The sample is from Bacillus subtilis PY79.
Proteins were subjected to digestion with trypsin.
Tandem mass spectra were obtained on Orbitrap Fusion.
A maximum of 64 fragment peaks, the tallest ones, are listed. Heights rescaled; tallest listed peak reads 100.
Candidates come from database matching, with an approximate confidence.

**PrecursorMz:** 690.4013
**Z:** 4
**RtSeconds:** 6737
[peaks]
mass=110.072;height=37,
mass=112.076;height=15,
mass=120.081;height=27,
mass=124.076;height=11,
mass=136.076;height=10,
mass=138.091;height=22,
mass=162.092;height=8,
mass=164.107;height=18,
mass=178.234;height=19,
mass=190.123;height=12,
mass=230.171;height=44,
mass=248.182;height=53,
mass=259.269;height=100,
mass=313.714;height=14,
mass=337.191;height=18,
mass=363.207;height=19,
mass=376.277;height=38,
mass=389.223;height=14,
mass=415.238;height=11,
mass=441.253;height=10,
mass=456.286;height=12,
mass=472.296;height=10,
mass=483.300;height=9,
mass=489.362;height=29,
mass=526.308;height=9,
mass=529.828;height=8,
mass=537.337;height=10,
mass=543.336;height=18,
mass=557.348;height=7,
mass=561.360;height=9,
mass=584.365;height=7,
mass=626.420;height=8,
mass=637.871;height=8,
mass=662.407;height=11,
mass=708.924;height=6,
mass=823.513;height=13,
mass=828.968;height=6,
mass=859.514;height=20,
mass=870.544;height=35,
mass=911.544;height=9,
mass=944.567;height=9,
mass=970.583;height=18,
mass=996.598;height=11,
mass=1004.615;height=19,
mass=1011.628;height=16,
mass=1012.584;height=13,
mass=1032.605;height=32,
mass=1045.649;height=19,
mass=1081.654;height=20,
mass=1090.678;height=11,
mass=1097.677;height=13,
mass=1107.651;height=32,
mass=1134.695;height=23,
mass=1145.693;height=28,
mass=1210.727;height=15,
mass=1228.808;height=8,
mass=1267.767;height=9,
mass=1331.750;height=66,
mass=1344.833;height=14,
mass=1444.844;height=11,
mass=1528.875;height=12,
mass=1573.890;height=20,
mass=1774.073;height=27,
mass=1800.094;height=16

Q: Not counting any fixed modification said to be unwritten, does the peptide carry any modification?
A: Affirmative: a TMT 6/10/11-plex tag on the N-terminus and a TMT 6/10/11-plex tag on K20.

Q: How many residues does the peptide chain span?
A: Number of residues: 20.

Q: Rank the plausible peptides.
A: [TMT6plex]-RALSEFVIEGIETTIPFHLK[TMT6plex]
Assignment confidence: 99%
Alternatives: -

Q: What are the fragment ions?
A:
110.072  immonium H
120.081  immonium F
230.171  intact tag
313.714  y3++
376.277  y1
489.362  y2
584.365  y8-H2O++
626.420  y3
637.871  b9++
828.968  b13-H2O++
870.544  y5
1004.615  a7
1032.605  b7
1145.693  b8
1331.750  b10
1444.844  b11
1573.890  b12